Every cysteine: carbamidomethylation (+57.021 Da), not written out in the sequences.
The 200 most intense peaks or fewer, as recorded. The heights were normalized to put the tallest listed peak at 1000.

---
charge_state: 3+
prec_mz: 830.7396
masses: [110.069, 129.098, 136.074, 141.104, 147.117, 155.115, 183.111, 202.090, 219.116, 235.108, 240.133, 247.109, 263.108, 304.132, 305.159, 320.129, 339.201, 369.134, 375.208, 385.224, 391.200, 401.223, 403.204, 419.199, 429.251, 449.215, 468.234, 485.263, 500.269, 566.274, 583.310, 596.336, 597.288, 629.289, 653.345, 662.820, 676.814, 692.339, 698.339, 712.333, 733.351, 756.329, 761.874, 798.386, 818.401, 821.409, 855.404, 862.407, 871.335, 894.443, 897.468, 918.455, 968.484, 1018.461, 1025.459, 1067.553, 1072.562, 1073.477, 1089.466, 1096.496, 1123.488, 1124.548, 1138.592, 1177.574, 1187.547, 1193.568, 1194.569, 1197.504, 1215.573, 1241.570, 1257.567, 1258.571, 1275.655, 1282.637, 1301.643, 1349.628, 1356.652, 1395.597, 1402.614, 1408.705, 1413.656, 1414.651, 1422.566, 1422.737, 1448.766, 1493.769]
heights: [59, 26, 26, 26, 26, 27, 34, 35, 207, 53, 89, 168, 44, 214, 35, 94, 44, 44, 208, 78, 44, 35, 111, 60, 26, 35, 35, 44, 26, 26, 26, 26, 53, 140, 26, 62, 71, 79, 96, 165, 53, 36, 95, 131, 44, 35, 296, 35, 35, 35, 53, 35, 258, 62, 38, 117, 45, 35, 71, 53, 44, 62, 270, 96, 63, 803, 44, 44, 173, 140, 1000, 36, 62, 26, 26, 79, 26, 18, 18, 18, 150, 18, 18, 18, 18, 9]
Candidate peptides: {"LRDPNGPFSACHAVLGPSEYFR": "90%"}
PTMs: only the fixed ones | Chemical formula: C111H164N32O32S | Bond coverage: 9 of 21 | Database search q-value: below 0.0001 | Observed mass: 2489.197 Da | Residues the ladder does not order: L1-D3, P4-G6, P7-F8, S9-C11, P17-R22
Annotated peaks: imm(H) (110.069), imm(Y) (136.074), y2-NH3 (305.159), internal-ACH (369.134), b3 (385.224), y7-H2O(2+) (419.199), y3-NH3 (468.234), b6 (653.345), b12(2+) (676.814), b13(2+) (712.333), b7-NH3 (733.351), b14(2+) (761.874), y6 (798.386), b15(2+) (818.401), y7 (855.404), y15-NH3(2+) (862.407), b8 (897.468), y8 (968.484), y9 (1067.553), y10 (1138.592), b11 (1215.573), y11 (1275.655)

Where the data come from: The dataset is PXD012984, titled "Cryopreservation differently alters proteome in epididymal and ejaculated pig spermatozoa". Organism(s): Sus scrofa domesticus. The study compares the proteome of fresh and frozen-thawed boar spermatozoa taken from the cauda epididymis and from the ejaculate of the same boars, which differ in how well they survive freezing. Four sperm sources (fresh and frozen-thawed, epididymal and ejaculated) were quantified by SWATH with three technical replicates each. Sperm pellets extracted in urea/thiourea/CHAPS buffer, cleaned by 1D SDS-PAGE, in-gel trypsin digestion; nanoLC C18 180 min gradient on TripleTOF 5600, data-dependent acquisition for the spectral library and SWATH for quantification. Recorded for this sample: material: spermatozoa. Digestion: trypsin. For these measurements the instrument was TripleTOF 5600.